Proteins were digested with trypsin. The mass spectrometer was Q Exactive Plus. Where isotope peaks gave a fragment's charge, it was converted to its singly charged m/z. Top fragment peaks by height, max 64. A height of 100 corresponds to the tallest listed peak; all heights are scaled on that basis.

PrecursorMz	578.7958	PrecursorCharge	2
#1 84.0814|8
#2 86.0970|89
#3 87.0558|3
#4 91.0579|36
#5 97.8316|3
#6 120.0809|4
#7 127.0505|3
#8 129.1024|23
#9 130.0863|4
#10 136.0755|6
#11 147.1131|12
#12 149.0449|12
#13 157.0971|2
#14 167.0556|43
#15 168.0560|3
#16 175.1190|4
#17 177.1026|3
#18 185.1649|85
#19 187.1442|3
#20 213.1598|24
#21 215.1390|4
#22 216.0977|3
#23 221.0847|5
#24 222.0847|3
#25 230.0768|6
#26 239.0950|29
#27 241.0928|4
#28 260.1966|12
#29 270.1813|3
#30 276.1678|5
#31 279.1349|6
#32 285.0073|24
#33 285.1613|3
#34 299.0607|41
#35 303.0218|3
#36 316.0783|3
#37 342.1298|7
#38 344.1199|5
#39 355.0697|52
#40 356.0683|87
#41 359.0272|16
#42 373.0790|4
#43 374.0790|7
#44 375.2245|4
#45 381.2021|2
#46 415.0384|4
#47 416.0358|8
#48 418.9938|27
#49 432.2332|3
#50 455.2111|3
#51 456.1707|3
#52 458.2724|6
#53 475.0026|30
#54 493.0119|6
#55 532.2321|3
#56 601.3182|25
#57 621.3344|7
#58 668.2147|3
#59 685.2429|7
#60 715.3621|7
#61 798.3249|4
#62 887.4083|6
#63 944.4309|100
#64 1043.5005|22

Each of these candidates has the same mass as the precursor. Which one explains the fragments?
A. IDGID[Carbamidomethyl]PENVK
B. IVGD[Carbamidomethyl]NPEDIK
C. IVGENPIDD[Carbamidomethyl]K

B. b and y ions that find a matching peak: 2 for A, 10 for B and 6 for C.

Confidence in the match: fairly high
Peak assignments:
- immonium K-NH3, 84.0814
- immonium L/I, 86.0970
- immonium N, 87.0558
- y1-H2O, 129.1024
- y1-NH3, 130.0863
- y1, 147.1131
- int. VG, 157.0971
- a2, 185.1649
- b2, 213.1598
- int. GD[Carbamidomethyl], 230.0768
- y2, 260.1966
- b3, 270.1813
- int. PED, 342.1298
- int. GD[Carbamidomethyl]N, 344.1199
- y3, 375.2245
- int. PEDI, 455.2111
- int. NPED, 456.1707
- y5, 601.3182
- y6, 715.3621
- y7, 887.4083
- y8, 944.4309
- y9, 1043.5005